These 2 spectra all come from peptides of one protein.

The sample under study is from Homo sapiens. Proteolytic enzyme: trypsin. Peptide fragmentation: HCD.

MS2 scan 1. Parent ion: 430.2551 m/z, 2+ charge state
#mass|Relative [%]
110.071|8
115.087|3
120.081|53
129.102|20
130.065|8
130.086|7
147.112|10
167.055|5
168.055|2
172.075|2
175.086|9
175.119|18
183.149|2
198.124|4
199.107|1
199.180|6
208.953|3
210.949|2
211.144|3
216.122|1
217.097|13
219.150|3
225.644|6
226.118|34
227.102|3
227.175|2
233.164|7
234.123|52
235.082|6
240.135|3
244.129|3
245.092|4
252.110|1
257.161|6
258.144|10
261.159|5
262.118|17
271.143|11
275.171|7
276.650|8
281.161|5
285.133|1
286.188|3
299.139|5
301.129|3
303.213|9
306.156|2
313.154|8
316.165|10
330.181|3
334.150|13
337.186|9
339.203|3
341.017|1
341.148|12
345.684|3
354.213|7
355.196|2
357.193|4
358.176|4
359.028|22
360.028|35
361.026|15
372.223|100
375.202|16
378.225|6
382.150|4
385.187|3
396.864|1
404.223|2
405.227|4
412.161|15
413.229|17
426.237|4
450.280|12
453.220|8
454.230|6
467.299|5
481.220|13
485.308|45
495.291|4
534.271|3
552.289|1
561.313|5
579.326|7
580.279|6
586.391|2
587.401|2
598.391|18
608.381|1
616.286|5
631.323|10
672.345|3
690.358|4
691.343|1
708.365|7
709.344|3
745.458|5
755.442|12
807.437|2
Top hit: NFLLPQK
Confidence: near certain
Ions assigned: F immonium = 120.08, y1-H2O = 129.10, y1-NH3 = 130.09, y1 = 147.11, a2 = 234.12, b2-NH3 = 245.09, y2-H2O = 257.16, y2-NH3 = 258.14, b2 = 262.12, y2 = 275.17, internal LPQ = 339.20, y3-H2O = 354.21, y3-NH3 = 355.20, b3-H2O = 357.19, b3-NH3 = 358.18, y3 = 372.22, b3 = 375.20, y4-H2O = 467.30, y4 = 485.31, y5 = 598.39, y6 = 745.46

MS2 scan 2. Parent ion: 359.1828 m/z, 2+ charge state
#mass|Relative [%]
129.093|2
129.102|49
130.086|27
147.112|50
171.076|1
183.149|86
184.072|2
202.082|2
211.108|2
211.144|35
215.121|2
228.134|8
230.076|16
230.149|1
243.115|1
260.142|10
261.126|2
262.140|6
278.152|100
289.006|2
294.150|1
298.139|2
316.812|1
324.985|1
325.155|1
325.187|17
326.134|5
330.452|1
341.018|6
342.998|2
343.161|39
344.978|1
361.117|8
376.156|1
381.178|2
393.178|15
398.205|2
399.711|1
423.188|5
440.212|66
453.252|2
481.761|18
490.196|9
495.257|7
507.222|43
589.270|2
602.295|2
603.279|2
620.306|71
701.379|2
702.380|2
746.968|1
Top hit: PLNDMK
Confidence: near certain
Ions assigned: y1-H2O = 129.10, y1-NH3 = 130.09, y1 = 147.11, a2 = 183.15, internal ND-CO = 202.08, b2 = 211.14, internal LN = 228.13, internal ND = 230.08, y2-H2O = 260.14, y2-NH3 = 261.13, y2 = 278.15, b3 = 325.19, internal LND = 343.16, internal NDM = 361.12, y3-NH3 = 376.16, y3 = 393.18, b4-NH3 = 423.19, b4 = 440.21, y4-NH3 = 490.20, y4 = 507.22, y5-H2O = 602.30, y5-NH3 = 603.28, y5 = 620.31

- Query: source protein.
  Interferon epsilon (IFNE, Q86WN2).

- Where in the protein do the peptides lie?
  NFLLPQK (59-65), PLNDMK (192-197).

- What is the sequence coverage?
  13 of 208 amino acid residues (6%).